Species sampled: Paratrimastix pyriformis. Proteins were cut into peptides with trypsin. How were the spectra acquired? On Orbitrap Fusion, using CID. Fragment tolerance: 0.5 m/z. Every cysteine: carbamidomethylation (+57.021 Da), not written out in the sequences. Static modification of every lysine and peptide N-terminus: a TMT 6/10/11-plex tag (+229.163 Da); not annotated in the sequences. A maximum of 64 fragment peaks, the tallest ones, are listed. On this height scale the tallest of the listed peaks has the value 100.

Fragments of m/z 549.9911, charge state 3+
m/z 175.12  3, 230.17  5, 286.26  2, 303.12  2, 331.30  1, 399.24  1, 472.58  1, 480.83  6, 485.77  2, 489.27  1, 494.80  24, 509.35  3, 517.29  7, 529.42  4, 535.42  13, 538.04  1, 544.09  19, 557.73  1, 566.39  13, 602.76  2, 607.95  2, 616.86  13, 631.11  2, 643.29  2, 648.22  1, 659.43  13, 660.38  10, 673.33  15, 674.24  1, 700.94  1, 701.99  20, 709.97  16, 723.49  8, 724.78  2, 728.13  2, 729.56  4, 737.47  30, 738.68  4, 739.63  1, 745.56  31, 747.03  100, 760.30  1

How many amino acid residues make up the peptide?
11 residues long.

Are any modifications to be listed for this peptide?
No modifications to list.

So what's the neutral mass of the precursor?
Evaluating 3 × (m/z − 1.00728) gives 1646.951 Da.

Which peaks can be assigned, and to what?
ion	m/z
y1	175.12
y3-NH3	286.26
b5-H2O²⁺	485.77
b5²⁺	494.80
y7²⁺	509.35
b3	517.29
parent-H2O³⁺	544.09
y8²⁺	566.39
b7²⁺	616.86
y10²⁺	659.43
b8²⁺	673.33
b9²⁺	701.99
b10²⁺	737.47

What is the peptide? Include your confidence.
TGENKPFLGAR (confidence 99%)

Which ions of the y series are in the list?
y1, y7, y8 and y10.